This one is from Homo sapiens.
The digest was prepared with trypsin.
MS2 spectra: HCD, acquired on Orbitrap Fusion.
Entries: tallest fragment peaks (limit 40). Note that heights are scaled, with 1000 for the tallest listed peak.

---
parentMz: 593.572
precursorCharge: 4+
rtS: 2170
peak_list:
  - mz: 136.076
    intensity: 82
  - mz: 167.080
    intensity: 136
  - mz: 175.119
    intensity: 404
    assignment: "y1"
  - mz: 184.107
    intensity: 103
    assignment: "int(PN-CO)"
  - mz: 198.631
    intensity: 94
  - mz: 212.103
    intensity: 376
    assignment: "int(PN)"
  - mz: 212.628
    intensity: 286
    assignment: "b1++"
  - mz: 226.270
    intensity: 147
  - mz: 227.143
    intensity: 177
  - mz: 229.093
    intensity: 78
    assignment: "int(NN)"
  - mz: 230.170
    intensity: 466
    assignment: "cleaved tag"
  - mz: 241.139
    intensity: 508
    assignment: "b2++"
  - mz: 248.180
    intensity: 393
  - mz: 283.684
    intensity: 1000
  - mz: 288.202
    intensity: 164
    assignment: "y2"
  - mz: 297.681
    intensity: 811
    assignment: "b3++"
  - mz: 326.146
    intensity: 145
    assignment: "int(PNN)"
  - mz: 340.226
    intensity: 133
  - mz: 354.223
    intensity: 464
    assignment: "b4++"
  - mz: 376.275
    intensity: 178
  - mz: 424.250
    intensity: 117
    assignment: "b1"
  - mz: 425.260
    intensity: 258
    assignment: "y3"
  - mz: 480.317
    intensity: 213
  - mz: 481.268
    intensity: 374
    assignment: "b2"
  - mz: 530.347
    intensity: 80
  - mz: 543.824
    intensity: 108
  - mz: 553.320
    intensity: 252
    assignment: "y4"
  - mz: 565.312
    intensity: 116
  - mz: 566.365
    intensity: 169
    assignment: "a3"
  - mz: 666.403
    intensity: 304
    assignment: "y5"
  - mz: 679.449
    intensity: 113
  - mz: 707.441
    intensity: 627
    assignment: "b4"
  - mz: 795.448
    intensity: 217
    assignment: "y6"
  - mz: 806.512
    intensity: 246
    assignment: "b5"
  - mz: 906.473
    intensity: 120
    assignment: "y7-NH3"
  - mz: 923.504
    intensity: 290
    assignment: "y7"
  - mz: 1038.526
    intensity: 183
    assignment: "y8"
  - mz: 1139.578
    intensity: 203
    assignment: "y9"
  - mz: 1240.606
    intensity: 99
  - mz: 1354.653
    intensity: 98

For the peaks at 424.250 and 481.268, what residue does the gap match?
Gap of 57.018 observed, consistent with residue mass 57.021 for glycine (G).

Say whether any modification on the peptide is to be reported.
Yes. Modification(s): a TMT 6/10/11-plex tag on the N-terminus and carbamidomethylation on H1.

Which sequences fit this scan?
(+229.16)-H(+57.02)GLLVPNNTTDQELQHIR (90%)

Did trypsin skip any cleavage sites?
There are none.